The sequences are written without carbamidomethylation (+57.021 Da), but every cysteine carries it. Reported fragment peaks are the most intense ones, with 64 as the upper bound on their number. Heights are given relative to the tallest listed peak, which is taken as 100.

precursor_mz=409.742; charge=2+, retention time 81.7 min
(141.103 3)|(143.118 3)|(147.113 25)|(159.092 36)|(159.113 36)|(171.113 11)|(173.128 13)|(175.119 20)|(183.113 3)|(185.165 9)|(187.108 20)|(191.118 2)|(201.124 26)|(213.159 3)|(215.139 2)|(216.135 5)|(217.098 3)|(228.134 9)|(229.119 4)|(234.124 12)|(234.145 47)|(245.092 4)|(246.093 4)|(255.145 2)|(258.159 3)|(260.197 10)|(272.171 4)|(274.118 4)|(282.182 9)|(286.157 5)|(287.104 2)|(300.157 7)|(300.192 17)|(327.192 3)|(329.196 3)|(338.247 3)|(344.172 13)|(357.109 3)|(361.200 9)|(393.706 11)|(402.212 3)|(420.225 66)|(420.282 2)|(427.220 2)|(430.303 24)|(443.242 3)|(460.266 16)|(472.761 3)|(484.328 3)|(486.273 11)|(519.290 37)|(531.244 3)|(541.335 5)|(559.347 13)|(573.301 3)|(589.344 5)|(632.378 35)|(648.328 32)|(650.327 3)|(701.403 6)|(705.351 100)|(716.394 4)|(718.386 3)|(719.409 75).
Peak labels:
147.113 y1
234.145 y2
420.225 y3
519.290 y4
632.378 y5
719.409 y6
187.108 b2
300.192 b3
216.135 y2-H2O
402.212 y3-H2O
701.403 y6-H2O
282.182 b3-H2O
159.113 a2
173.128 int SL-CO
183.113 int SL-H2O
185.165 int LV-CO
201.124 int SL
213.159 int LV
258.159 int VW-CO
274.118 int WS
286.157 int VW
486.273 int SLVW
159.092 W immonium
Candidate: VSLVWSK
Probability: 99%
Modified residues: none | Theoretical neutral mass: 817.4698 Da | Backbone bonds with an ion: 6 of 6 | From protein: Alpha-2-macroglobulin (B9G79_16840, A0A1Z3NCB9) | Residues: 200-206 | Organism: Bdellovibrio bacteriovorus | Order not shown by the fragments: none
Looks chimeric with: LGGMVWR (2+, m/z 409.72): b2 171.113, y1 175.119, b3 228.134, y2 361.200, y3 460.266, y5 648.328, y6 705.351

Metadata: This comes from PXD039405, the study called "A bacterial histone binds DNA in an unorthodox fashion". Experimental condition: organism: Bdellovibrio bacteriovorus; material: cells; extract: whole cell extract; method: Q Exactive, HCD, 120 min gradient. The digestion used trypsin. Precursors were fragmented using HCD.